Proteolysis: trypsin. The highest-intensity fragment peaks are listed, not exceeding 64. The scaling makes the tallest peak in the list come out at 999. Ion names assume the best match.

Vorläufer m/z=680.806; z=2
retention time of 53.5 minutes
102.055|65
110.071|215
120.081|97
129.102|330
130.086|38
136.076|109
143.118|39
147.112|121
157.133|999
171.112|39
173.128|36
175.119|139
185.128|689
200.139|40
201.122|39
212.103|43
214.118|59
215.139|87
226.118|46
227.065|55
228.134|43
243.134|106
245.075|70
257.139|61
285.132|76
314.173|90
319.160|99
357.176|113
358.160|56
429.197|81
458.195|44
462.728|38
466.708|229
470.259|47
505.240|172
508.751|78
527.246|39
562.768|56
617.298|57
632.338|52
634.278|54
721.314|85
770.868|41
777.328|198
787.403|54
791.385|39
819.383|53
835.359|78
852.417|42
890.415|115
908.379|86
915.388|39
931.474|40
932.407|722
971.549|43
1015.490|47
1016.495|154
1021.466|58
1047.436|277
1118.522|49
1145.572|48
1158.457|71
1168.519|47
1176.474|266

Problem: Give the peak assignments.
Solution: immonium E 102.055, y1-H2O 129.102, y1-NH3 130.086, y1 147.112, a2 157.133, b2 185.128, int(PN) 212.103, int(LE-CO) 215.139, int(ED-H2O) 227.065, int(LE) 243.134, int(ED) 245.075, b3 314.173, y3 319.160, int(LED) 358.160, b4 429.197, y8-NH3(2+) 458.195, y8(2+) 466.708, y4 505.240, y5 634.278, y6 721.314, y7 835.359, y8-NH3 915.388, y8 932.407, y9 1047.436, y10-H2O 1158.457, y10 1176.474

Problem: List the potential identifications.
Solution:
1. ALEDPNSQ[Deamidated]WGDK | 99%

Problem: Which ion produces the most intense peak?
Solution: The peak at m/z 157.133 belongs to a2, i.e. the first 2 residues (AL), charge 1+, minus CO.

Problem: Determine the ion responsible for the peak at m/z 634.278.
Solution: At m/z 634.278 the ion is y5, which denotes the last 5 residues (QWGDK), charge 1+.

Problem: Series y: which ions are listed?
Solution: y1, y3, y4, y5, y6, y7, y8, y9 and y10.